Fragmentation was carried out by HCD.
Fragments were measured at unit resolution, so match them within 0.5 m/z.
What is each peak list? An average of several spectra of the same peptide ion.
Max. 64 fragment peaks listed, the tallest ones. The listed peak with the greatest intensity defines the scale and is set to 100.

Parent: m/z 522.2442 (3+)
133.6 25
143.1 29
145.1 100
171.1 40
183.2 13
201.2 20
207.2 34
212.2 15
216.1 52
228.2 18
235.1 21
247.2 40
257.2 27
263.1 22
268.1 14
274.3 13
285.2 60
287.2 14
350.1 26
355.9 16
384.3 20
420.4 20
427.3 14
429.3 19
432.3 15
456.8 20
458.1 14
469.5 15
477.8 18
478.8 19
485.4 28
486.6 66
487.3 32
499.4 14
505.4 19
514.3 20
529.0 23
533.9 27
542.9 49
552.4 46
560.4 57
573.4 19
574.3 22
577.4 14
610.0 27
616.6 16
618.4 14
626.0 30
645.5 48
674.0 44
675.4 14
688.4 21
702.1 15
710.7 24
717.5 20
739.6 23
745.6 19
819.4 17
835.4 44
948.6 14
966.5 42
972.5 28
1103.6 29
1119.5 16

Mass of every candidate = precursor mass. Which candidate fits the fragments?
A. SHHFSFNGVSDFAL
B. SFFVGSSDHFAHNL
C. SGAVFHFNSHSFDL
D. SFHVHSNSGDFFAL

SGAVFHFNSHSFDL, labeled C.

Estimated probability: 0.99
Fragment matches: y2 247.2, y5 618.4, y7 819.4, y8 966.5, y9 1103.6, y9^2 552.4, y10^2 626.0, y11^2 675.4, y12^2 710.7, y13^2 739.6, b2 145.1, b3 216.1, b10^2 542.9, b13^2 717.5, b10-H2O^2 533.9, b11-H2O^2 577.4, a4 287.2